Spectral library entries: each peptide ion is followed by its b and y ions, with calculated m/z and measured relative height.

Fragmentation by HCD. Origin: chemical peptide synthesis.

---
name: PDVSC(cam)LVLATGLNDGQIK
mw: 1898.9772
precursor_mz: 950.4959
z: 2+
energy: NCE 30
x: [147.11,213.09,260.20,312.16,388.26,399.19,445.28,559.22,560.30,672.30,674.35,751.41,771.37,787.43,844.45,844.46,884.45,945.50,955.49,1016.54,1056.54,1113.56,1129.62,1228.69,1341.77,1501.80,1588.84,1687.90]
rel: [6,65,9,48,3,30,40,26,13,50,22,2,47,10,46,46,20,66,11,90,4,2,100,53,19,13,15,3]
label: ["y(1)","b(2)","y(2)","b(3)","y(3)","b(4)","y(4)","b(5)","y(5)","b(6)","y(6)","y(14)++","b(7)","y(7)","y(8)","y(16)++","b(8)","y(9)","b(9)","y(10)","b(10)","b(11)","y(11)","y(12)","y(13)","y(14)","y(15)","y(16)"]

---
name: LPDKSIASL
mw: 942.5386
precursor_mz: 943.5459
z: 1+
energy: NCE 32
x: [211.14,326.17,454.27,541.30,618.38,654.38,725.42,812.45,830.46]
rel: [20,28,82,86,32,76,100,55,47]
label: ["b(2)","b(3)","b(4)","b(5)","y(6)","b(6)","b(7)","b(8)","y(8)"]

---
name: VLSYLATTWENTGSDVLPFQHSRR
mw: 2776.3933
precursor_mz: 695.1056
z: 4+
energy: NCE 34
x: [175.12,213.16,278.16,300.19,463.26,464.25,520.79,555.31,570.33,627.84,647.38,671.35,683.37,699.87,750.39,807.41,830.44,868.43,871.93,893.45,927.49,964.97,1015.50,1066.02,1101.54,1139.64,1158.08]
rel: [41,57,4,16,6,40,24,7,95,25,7,29,4,100,59,94,3,7,58,5,16,29,14,9,13,5,5]
label: ["y(1)","b(2)","y(4)++","b(3)","b(4)","y(7)++","y(8)++","y(4)","y(9)++","y(10)++","b(6)","y(11)++","y(5)","y(12)++","y(13)++","y(14)++","y(6)","b(23)+++","y(15)++","y(23)+++","y(7)","y(16)++","y(17)++","y(18)++","y(19)++","y(9)","y(20)++"]

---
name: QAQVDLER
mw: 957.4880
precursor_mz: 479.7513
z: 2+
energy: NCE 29
x: [175.12,200.10,266.64,304.16,316.17,328.16,380.20,415.72,417.25,427.23,532.27,542.26,631.34,759.40,784.38,830.44]
rel: [18,18,1,15,1,6,3,1,39,1,100,2,67,54,1,14]
label: ["y(1)","b(2)","y(4)++","y(2)","y(5)++","b(3)","y(6)++","y(7)++","y(3)","b(4)","y(4)","b(5)","y(5)","y(6)","b(7)","y(7)"]

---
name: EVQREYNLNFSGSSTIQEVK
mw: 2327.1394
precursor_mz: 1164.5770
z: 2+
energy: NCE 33
x: [147.11,246.18,357.18,375.22,503.28,513.28,616.37,642.32,647.31,690.83,717.41,762.86,804.45,805.38,919.43,1032.51,1035.53,1146.55,1293.62,1296.64,1380.65]
rel: [56,100,16,21,76,19,36,21,11,10,12,16,18,36,38,81,35,100,52,13,44]
label: ["y(1)","y(2)","b(3)","y(3)","y(4)","b(4)","y(5)","b(5)","b(10)++","b(11)++","y(6)","b(13)++","y(7)","b(6)","b(7)","b(8)","y(10)","b(9)","b(10)","y(12)","b(11)"]

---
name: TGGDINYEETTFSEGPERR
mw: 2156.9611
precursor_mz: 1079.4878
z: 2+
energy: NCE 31
x: [175.12,216.10,331.12,331.22,558.25,590.29,614.34,654.81,719.33,721.32,800.87,914.43,979.40,1179.58,1308.62]
rel: [83,14,67,65,10,11,100,13,14,11,10,81,11,24,13]
label: ["y(1)","b(3)","b(4)","y(2)","b(6)","y(10)++","y(5)","y(11)++","y(12)++","b(7)","y(13)++","y(15)++","b(9)","y(10)","y(11)"]

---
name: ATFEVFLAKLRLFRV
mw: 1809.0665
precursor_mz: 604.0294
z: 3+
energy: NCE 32
x: [173.09,449.20,501.83,548.27,558.37,631.91,681.44,745.96,819.50,870.02]
rel: [14,4,9,4,21,95,94,100,100,8]
label: ["b(2)","b(4)","y(8)++","b(5)","y(9)++","y(10)++","y(11)++","y(12)++","y(13)++","y(14)++"]

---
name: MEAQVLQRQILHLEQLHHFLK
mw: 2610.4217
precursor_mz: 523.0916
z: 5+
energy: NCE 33
x: [147.11,260.20,261.09,272.67,332.13,341.20,407.27,434.58,461.77,544.32,582.83,604.68,647.37,651.36,681.38,685.07,707.90,718.09,760.77,764.44,784.45,794.47,922.53,1051.57,1164.65]
rel: [65,25,58,20,9,6,28,10,7,40,25,12,36,45,27,90,17,100,24,34,8,10,8,22,16]
label: ["y(1)","y(2)","b(2)","y(4)++","b(3)","y(5)++","y(3)","y(10)+++","y(7)++","y(4)","y(9)++","y(14)+++","y(15)+++","y(10)++","y(5)","y(16)+++","y(11)++","y(17)+++","y(18)+++","y(12)++","y(19)+++","y(6)","y(7)","y(8)","y(9)"]

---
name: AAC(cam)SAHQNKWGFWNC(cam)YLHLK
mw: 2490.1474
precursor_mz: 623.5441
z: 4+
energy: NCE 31
x: [143.08,147.11,260.20,303.11,390.14,397.26,417.22,474.24,510.34,567.28,577.76,640.82,669.33,673.40,677.67,679.81,730.35,783.70,807.38,833.43,840.34,883.44,947.46,947.48,968.44,1015.99,1133.56,1337.65,1523.73]
rel: [86,71,59,34,9,77,19,11,53,17,18,8,12,74,23,21,30,100,43,76,12,10,85,85,12,11,37,25,11]
label: ["b(2)","y(1)","y(2)","b(3)","b(4)","y(3)","y(6)++","y(7)++","y(4)","y(8)++","b(10)++","y(9)++","y(10)++","y(5)","y(15)+++","b(12)++","y(17)+++","y(18)+++","y(19)+++","y(6)","b(8)","y(13)++","y(14)++","y(7)","b(9)","y(15)++","y(8)","y(10)","y(11)"]